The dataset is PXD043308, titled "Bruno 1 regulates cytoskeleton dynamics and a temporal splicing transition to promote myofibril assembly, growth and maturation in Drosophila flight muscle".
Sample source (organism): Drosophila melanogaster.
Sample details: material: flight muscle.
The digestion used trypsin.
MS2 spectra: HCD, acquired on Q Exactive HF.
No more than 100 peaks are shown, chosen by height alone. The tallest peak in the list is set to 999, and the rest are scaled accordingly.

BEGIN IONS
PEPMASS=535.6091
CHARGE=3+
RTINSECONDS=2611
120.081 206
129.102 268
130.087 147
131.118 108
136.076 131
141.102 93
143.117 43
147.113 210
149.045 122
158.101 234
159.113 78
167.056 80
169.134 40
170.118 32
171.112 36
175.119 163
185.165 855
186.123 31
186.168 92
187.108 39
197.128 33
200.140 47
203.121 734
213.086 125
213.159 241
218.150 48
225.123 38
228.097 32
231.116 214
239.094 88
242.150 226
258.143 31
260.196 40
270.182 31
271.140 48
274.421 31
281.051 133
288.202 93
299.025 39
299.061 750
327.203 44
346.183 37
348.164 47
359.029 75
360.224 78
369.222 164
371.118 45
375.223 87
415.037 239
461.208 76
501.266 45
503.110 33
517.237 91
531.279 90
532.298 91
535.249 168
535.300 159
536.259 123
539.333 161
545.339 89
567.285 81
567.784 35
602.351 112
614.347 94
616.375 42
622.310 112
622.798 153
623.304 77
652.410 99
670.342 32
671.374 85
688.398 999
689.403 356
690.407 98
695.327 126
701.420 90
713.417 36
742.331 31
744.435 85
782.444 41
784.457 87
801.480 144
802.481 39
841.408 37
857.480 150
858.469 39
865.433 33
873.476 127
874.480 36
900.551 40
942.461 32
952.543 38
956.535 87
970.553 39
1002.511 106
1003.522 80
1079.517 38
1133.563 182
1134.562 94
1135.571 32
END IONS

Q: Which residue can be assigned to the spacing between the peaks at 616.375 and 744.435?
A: The difference is 128.060, which corresponds to glutamine (Q), residue mass 128.059.

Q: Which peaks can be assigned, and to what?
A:
y1 +K	147.113
y2 +A	218.150
y4 +AA	360.224
y5 +K[+57.0215]	545.339
y6 +A	616.375
y7 +Q	744.435
y8 +E	873.476
y9 +E	1002.511
y10 +M	1133.563
y10++	567.285
b2 +MV	231.116
y1-H2O	129.102
y1-NH3	130.087
y2-H2O	200.140
y11-H2O++	622.310
y11-NH3++	622.798
a2	203.121
y10++ iso1	567.784
y11-NH3++ iso1	623.304
y8 iso1	874.480
y9 iso1	1003.522
y10 iso1	1134.562
y10 iso2	1135.571

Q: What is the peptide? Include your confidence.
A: MVLQMEEQAK[+57.0215]AAAK
Confidence: 90%
Could also be: none in contention